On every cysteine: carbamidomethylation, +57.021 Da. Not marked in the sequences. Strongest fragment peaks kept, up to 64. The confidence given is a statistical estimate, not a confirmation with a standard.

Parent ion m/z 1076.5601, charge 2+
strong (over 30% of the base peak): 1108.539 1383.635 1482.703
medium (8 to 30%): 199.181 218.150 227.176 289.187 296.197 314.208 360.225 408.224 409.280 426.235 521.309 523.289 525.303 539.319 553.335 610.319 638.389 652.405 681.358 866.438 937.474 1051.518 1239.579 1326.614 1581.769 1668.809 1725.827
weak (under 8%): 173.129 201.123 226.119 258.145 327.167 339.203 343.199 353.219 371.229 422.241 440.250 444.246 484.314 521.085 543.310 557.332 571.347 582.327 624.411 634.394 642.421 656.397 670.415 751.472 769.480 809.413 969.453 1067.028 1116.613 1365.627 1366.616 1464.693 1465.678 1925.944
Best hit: IISIGSVVGSMGNAGQASYAAAK, very strong, 99%
PTMs: none; Formula: C92H154N26O31S; Theoretical neutral mass: 2151.0994 Da; Explained intensity: 77%; Taxon: Photorhabdus laumondii; Observed mass: 2151.106 Da
Annotated peaks: a2 (199.181), y2-NH3 (201.123), y2 (218.150), b2 (227.176), int SIG (258.145), y3 (289.187), b3-H2O (296.197), b3 (314.208), y4-NH3 (343.199), y4 (360.225), int ISIG (371.229), b4-H2O (409.280), b5 (484.314), y5 (523.289), b6-H2O (553.335), b6 (571.347), y6 (610.319), a7 (642.421), b7-H2O (652.405), b7 (670.415), y7 (681.358), b8-H2O (751.472), b8 (769.480), y8 (809.413), y9 (866.438), y10 (937.474), y11 (1051.518), y12 (1108.539), y13 (1239.579), y14 (1326.614), y15-H2O (1365.627), y15-NH3 (1366.616), y15 (1383.635), y16-H2O (1464.693), y16-NH3 (1465.678), y16 (1482.703), y17 (1581.769), y18 (1668.809), y19 (1725.827), y21 (1925.944)

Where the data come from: This one is from Photorhabdus laumondii. Proteolytic enzyme: trypsin. The peptides were measured on Q Exactive.